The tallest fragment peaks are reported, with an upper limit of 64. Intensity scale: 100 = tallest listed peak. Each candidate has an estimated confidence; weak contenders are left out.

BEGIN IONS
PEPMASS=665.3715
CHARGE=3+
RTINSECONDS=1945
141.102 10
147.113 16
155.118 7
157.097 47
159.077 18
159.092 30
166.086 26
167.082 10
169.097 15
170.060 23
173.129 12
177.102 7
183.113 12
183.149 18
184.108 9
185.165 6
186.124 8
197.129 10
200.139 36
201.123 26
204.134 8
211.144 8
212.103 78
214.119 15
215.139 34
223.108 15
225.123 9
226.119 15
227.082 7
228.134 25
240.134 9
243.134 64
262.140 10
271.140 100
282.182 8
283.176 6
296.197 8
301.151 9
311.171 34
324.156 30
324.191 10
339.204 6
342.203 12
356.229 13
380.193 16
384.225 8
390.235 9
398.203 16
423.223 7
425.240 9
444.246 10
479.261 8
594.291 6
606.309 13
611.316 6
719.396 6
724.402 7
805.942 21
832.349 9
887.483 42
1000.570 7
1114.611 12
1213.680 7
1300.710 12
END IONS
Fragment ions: y_1 147.113, b_2 157.097, y_2 262.140, b_3 271.140, internal LPA 282.182, internal NVS 301.151, internal PNV 311.171, a_4 356.229, b_4 384.225, y_3 390.235, internal PNVS 398.203, y_8^2 444.246, y_5 606.309, internal PNVSVN 611.316, y_6 719.396, y_15^2 805.942, y_8 887.483, y_9 1000.570, y_10 1114.611, y_11 1213.680, y_12 1300.710
Sequence: GVNLPNVSVNLPALSEKDK
Estimated probability: 99%
Other contenders: n/a
Mods: none
Explained intensity: 37%
Source protein: Pyruvate kinase (pykF, A0A289G957)
Residues: 157-175
Organism: Vibrio anguillarum
Observed mass: 1993.093 Da
Order taken from the database: G1-V2, P5-V7, P12-A13, S15-E16

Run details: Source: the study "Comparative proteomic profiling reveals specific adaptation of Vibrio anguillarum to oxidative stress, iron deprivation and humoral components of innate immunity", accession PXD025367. The sample is from Vibrio anguillarum. Cultures in LB with 2% salt (LBs20) at 25°C harvested at several OD600 values or grown in M9va with salmon serum; pellet and secretome separated, bead homogenization, TCA precipitation, trypsin digestion, nanoLC-MS/MS on Ultimate 3000 with Q Exactive. Digestion enzyme: trypsin. Which instrument and fragmentation? Q Exactive and HCD.